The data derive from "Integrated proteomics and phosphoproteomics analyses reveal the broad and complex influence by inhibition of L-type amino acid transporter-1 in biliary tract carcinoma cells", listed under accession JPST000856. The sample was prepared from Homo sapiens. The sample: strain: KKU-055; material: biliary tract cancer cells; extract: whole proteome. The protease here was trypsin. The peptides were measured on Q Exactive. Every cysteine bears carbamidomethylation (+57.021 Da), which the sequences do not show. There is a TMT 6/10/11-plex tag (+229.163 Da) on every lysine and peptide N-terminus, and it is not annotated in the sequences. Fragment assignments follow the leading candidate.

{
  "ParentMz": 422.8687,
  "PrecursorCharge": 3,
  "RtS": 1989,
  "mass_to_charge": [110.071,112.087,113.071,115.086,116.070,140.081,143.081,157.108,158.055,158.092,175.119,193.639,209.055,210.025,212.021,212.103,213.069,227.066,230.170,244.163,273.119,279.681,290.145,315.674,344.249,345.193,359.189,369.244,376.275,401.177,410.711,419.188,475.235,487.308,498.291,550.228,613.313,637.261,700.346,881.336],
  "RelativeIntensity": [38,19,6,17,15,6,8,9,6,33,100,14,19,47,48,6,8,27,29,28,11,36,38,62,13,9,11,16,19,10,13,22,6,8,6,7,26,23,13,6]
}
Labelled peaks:
175.119  y1 +R
290.145  y2 +D
419.188  y3 +E
550.228  y4 +M
637.261  y5 +S
881.336  y7 +ED
193.639  b1^2 +R
315.674  b3^2 +ED
359.189  b4^2 +S
157.108  y1-18
158.092  y1-17
273.119  y2-17
401.177  y3-18
498.291  b2-17
613.313  b3-17
700.346  b4-17
112.087  imm(R-17)
230.170  cleaved tag
Assignment: REDSMEDR
Assignment confidence: 99%
Modifications: only the fixed ones; Elemental formula: C46[13C]4H84N15[15N]O20S; Precursor error: -2.4 ppm; Matched intensity: 52%; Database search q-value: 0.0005; Measured neutral mass: 1265.584 Da